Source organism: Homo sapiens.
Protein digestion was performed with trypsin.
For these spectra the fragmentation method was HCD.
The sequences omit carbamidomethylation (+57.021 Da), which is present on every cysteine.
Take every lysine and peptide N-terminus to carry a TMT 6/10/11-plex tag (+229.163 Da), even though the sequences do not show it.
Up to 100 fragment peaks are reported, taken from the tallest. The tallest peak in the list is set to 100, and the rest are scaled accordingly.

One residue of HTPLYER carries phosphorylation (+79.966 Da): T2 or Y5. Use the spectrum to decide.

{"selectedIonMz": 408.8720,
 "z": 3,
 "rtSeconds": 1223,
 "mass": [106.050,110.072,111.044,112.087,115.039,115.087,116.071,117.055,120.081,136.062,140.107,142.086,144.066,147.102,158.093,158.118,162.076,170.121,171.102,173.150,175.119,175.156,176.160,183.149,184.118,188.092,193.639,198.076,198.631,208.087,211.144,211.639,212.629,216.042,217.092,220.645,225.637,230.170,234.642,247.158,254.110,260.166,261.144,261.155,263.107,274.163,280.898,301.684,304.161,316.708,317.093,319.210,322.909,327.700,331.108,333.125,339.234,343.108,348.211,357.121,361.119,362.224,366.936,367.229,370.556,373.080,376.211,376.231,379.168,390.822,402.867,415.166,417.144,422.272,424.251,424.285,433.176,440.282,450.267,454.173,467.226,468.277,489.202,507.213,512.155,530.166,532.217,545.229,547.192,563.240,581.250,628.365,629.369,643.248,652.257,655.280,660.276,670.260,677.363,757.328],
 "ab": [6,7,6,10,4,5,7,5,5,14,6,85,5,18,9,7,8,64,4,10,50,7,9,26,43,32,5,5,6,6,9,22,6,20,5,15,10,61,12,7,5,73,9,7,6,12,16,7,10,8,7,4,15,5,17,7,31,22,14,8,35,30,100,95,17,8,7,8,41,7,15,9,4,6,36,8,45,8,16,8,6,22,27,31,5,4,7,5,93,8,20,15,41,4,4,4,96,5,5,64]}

Y5 carries the modification: HTPLY(ph)ER. Localization to Y5 is in line with y3 at 547.192, y4 at 660.276 and y5 at 757.328; localization to T2 is not.

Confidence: secure
Peak labels:
| m/z | ion |
|---|---|
| 110.072 | immonium H |
| 112.087 | immonium R-NH3 |
| 158.093 | y1-NH3 |
| 175.119 | y1 |
| 184.118 | b1 2+ |
| 216.042 | immonium Y(ph) |
| 225.637 | b2-H2O 2+ |
| 230.170 | intact tag |
| 234.642 | b2 2+ |
| 274.163 | b3-H2O 2+ |
| 304.161 | y2 |
| 339.234 | a1 |
| 367.229 | b1 |
| 376.211 | parent-H3PO4 3+ |
| 379.168 | y5 2+ |
| 402.867 | parent-H2O 3+ |
| 440.282 | a2 |
| 450.267 | b2-H2O |
| 454.173 | int(PLY(ph)) |
| 468.277 | b2 |
| 530.166 | y3-NH3 |
| 547.192 | y3 |
| 643.248 | y4-NH3 |
| 660.276 | y4 |
| 757.328 | y5 |